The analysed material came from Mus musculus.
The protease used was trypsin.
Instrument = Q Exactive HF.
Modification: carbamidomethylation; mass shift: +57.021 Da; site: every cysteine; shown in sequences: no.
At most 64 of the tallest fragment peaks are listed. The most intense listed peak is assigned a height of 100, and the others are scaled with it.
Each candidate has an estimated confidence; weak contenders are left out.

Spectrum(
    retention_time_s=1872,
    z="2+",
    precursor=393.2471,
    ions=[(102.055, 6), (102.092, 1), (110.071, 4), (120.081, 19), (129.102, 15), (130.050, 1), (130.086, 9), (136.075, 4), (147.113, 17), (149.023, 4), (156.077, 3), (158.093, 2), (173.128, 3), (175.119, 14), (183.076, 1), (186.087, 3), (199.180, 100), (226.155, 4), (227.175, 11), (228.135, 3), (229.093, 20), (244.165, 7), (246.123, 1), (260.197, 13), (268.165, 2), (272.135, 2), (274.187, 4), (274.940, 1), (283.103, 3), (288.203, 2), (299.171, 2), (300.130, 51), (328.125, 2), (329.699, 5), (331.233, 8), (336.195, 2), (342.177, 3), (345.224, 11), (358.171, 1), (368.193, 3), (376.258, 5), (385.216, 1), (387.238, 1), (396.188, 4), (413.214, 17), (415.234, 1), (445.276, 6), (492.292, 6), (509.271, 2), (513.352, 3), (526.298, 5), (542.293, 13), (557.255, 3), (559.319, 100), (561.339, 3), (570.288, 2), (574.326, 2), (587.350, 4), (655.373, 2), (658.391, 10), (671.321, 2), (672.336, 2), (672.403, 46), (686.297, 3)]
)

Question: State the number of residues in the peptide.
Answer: It has 7 residues.

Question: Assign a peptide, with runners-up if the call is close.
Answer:
- LINNAIK 0.99

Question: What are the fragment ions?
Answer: y1 at 147.11; y2 at 260.20; y3 at 331.23; y4 at 445.28; y5 at 559.32; y6 at 672.40; b2 at 227.18; b5 at 526.30; y1-H2O at 129.10; y1-NH3 at 130.09; y5-NH3 at 542.29; y6-NH3 at 655.37; b5-NH3 at 509.27; a2 at 199.18; internal NA-CO at 158.09; internal NA at 186.09; internal IN at 228.14; internal NN at 229.09; internal NAI at 299.17; internal NNA at 300.13; internal INN at 342.18; internal INNA at 413.21

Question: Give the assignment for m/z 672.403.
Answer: That's y6 at m/z 672.403, in other words the last 6 residues (INNAIK), charge 1+.

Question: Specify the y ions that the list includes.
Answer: y1, y2, y3, y4, y5 and y6.